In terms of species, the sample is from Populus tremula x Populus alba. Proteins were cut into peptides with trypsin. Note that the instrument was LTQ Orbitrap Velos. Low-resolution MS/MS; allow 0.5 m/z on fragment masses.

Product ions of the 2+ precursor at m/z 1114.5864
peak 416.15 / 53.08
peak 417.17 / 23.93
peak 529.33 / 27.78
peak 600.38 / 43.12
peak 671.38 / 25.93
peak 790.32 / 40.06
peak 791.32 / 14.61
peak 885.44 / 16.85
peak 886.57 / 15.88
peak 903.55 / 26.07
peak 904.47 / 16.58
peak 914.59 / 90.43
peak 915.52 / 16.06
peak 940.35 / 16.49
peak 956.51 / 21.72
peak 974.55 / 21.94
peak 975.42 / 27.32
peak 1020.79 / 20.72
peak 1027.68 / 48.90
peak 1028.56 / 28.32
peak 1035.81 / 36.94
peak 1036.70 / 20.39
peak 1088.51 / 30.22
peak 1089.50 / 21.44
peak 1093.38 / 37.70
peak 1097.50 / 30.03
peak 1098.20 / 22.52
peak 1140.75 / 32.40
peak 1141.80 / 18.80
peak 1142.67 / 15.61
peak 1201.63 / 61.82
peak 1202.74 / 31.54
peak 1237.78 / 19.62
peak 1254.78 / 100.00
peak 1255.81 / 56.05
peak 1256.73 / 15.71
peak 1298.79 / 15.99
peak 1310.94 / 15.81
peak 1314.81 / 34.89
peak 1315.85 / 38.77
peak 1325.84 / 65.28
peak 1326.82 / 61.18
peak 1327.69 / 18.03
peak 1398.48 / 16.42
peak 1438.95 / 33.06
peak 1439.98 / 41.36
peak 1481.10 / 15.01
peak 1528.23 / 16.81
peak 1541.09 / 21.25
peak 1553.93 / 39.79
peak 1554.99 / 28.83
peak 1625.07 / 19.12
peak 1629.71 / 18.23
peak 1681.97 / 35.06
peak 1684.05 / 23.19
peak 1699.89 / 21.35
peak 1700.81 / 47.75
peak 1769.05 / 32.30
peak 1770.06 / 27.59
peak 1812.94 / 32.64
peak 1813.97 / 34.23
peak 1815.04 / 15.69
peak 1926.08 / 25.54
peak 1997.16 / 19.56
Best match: [Carbamidomethyl]-TPGFSGADLANLLNEAAILAGR
ID confidence: 75%
Competing matches: none
Peak labels: 416.15: y4; 600.38: y6; 671.38: y7; 914.59: y9; 1027.68: y10; 1140.75: y11; 1254.78: y12; 1325.84: y13; 1438.95: y14; 1553.93: y15; 1625.07: y16; 1681.97: y17; 1769.05: y18; 1035.81: y21++; 790.32: b8; 903.55: b9; 974.55: b10; 1088.51: b11; 1201.63: b12; 1314.81: b13; 1699.89: b17; 1812.94: b18; 1926.08: b19; 1997.16: b20; 1237.78: y12-NH3; 885.44: b9-H2O; 956.51: b10-H2O; 529.33: b5-H2O or y5; 791.32: b8 isotope; 904.47: b9 isotope; 915.52: y9 isotope; 1028.56: y10 isotope; 1089.50: b11 isotope; 1141.80: y11 isotope; 1202.74: b12 isotope; 1255.81: y12 isotope; 1326.82: y13 isotope; 1554.99: y15 isotope; 1770.06: y18 isotope; 1813.97: b18 isotope